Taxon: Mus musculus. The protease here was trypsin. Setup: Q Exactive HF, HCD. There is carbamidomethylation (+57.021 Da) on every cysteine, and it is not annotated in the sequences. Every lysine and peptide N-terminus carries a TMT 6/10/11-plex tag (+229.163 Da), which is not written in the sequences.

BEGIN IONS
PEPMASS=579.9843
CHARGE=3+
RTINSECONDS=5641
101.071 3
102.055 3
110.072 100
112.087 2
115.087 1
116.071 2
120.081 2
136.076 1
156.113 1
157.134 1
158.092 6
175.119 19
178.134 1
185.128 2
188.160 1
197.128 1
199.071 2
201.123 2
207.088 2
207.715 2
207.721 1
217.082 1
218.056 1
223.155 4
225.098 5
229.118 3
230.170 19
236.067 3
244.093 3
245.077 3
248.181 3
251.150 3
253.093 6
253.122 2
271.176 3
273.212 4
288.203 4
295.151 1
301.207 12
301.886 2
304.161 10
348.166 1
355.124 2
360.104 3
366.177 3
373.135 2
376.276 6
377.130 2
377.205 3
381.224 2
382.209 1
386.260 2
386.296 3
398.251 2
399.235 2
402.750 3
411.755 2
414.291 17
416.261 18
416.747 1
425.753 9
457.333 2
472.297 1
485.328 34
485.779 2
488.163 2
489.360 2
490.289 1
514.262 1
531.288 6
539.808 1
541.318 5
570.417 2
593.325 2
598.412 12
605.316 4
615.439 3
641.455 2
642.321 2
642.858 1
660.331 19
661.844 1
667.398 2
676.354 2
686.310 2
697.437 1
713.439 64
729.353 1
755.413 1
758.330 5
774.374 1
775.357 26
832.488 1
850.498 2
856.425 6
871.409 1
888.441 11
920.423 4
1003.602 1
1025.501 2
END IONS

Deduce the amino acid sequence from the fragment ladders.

Precursor neutral mass is 1736.931 Da (m/z 579.9843, charge state 3+).

y ladder, read from the C-terminal end, beginning with water plus a proton (19.018):
y1 175.119: +156.101 = R
y2 288.203: +113.084 = L/I
y3 416.261: +128.058 = Q
y4 531.288: +115.027 = D
y5 660.331: +129.043 = E
y6 775.357: +115.026 = maybe D
y7 888.441: +113.084 = L/I
y8 1025.501: +137.060 = H
The gap from the last y ion to the whole peptide (MH+) is 712.44, which corresponds to a gap, left open

Reading the b ions from the N-terminus, with a proton (1.007) as the start:
b1 301.207: +300.200 = A with the terminal +229.16
b2 414.291: +113.084 = L/I
b3 485.328: +71.037 = A
b4 598.412: +113.084 = L/I
b5 713.439: +115.027 = D
b6 850.498: +137.059 = H

Putting the steps together: ALALDHL<115.026>EDQLR. This is not a full sequence. Any L could be I.

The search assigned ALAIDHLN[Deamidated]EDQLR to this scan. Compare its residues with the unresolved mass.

N[Deamidated] weighs 115.027, for the gap of 115.026.
Its calculated mass is 1736.926 Da, and the precursor gives 1736.931.

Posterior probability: 99%
Marked peaks: 175.119: y1, 288.203: y2, 416.261: y3, 531.288: y4, 660.331: y5, 775.357: y6, 888.441: y7, 1025.501: y8, 301.207: b1, 414.291: b2, 485.328: b3, 598.412: b4, 713.439: b5, 850.498: b6, 425.753: b6++, 539.808: b8++, 661.844: b10++, 158.092: y1-NH3, 271.176: y2-NH3, 398.251: y3-H2O, 399.235: y3-NH3, 514.262: y4-NH3, 642.321: y5-H2O, 758.330: y6-NH3, 871.409: y7-NH3, 832.488: b6-H2O, 416.747: b6-H2O++, 273.212: a1, 386.296: a2, 457.333: a3, 570.417: a4, 157.134: int LA-CO, 185.128: int LA, 201.123: int ID-CO, 217.082: int N[Deamidated]E-CO, 223.155: int HL-CO, 225.098: int DH-CO, 229.118: int ID, 244.093: int DQ, 245.077: int N[Deamidated]E, 251.150: int HL, 253.093: int DH, 355.124: int EDQ-H2O, 360.104: int N[Deamidated]ED, 366.177: int IDH, 373.135: int EDQ, 488.163: int N[Deamidated]EDQ, 101.071: imm(Q), 102.055: imm(E), 110.072: imm(H), 112.087: imm(R-NH3), 230.170: tag ion